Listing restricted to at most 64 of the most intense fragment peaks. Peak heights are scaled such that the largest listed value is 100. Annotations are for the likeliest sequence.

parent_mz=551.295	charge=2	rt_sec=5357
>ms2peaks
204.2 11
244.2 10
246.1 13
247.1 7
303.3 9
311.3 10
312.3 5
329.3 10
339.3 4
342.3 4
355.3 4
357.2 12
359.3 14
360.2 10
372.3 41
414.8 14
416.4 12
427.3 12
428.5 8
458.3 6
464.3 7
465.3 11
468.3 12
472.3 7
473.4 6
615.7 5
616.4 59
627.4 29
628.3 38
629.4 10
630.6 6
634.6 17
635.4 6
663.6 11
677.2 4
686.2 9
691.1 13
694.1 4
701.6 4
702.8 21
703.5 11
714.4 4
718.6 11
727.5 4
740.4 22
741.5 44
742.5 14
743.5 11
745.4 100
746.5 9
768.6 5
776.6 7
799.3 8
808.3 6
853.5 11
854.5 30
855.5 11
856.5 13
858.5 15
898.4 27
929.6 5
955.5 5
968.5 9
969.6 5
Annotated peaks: 204.2 (y2), 303.3 (y3), 416.4 (y4), 616.4 (y6), 745.4 (y7), 858.5 (y8), 929.6 (y9), 465.3 (y9(2+)), 244.2 (b3), 357.2 (b4), 799.3 (b8), 898.4 (b9), 955.5 (b10), 727.5 (y7-18), 339.3 (b4-18), 468.3 (b5-18), 329.3 (a4), 458.3 (a5), 746.5 (y7 13C)
Peptide call: GDALEAEIVGK
Conf.: 99%
Runners-up: none close
Modified residues: none | Monoisotopic mass: 1100.5714 Da | Intensity explained: 37% | Bond coverage: 8 of 10

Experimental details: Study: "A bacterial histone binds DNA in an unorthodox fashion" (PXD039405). Recorded for this sample: organism: Bdellovibrio bacteriovorus; material: cells; extract: sucrose gradient top fraction (soluble cytosolic proteins); method: LTQ Orbitrap Velos, CID, 120 min stepped gradient. The proteins were cleaved with trypsin. Fragment ions were generated by CID. Low-resolution MS/MS; allow 0.5 m/z on fragment masses.